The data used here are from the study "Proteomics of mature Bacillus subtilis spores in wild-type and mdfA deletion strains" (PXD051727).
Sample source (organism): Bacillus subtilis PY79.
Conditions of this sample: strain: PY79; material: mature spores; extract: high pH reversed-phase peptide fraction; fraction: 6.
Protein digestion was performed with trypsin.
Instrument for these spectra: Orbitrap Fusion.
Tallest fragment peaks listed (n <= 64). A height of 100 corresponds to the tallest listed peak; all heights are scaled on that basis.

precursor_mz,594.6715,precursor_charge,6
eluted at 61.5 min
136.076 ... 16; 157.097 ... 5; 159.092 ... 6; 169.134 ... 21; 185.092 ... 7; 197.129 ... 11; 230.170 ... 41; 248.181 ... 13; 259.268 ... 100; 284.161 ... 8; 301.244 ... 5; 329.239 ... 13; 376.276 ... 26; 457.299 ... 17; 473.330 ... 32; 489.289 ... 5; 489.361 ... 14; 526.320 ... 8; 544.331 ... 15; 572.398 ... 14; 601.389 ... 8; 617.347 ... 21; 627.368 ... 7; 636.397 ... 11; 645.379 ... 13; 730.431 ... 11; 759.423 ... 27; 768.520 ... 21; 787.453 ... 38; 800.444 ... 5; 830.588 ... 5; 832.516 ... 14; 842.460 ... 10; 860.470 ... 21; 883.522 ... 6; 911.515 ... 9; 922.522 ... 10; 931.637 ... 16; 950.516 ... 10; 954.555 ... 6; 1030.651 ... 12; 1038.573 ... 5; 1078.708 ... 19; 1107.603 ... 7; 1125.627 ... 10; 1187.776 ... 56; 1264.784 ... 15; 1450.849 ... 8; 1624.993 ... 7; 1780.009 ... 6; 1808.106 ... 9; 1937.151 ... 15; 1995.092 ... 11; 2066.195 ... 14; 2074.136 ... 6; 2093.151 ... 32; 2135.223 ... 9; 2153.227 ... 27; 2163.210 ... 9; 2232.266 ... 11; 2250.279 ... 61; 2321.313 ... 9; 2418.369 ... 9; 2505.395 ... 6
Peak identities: y1 +K[TMT6plex] 376.28 | y2 +P 473.33 | y3 +K[TMT6plex] 830.59 | y4 +T 931.64 | y5 +F 1078.71 | y6 +W 1264.78 | y8 +GE 1450.85 | y9 +K[TMT6plex] 1808.11 | y10 +E 1937.15 | y11 +E 2066.20 | y12 +S 2153.23 | y13 +P 2250.28 | y14 +A 2321.31 | y15 +P 2418.37 | y16 +S 2505.40 | b1 +[TMT6plex]-V 329.24 | b2 +Q 457.30 | b3 +S 544.33 | b4 +T 645.38 | b5 +N 759.42 | b6 +T 860.47 | y12-H2O 2135.22 | y13-H2O 2232.27 | b3-H2O 526.32 | b4-H2O 627.37 | b6-H2O 842.46 | b8-H2O 1038.57 | b16-H2O 2093.15 | a1 301.24 | int. SP-CO 157.10 | int. PV-CO 169.13 | int. SP 185.09 | int. PV 197.13 | int. PVS 284.16 | W immonium 159.09 | cleaved tag 230.17
Proposed peptide: [TMT6plex]-VQSTNTPVSPAPSEEK[TMT6plex]GEWFTK[TMT6plex]PK[TMT6plex] via the M+2 peak (99%)
Modified residues: a TMT 6/10/11-plex tag on the N-terminus, a TMT 6/10/11-plex tag on K16, a TMT 6/10/11-plex tag on K22 and a TMT 6/10/11-plex tag on K24
Molecular formula: C150[13C]16H262N34[15N]4O47
Calculated mass: 3559.9698 Da
Matched intensity: 55%
Cleavages seen: 21 of 23
Source protein: Ribonuclease R (rnr, O32231)
Position in protein: 736-759
Measured neutral mass: 3561.985 Da (M+2 peak)
Stretches of unproven order: P7-V8, G17-E18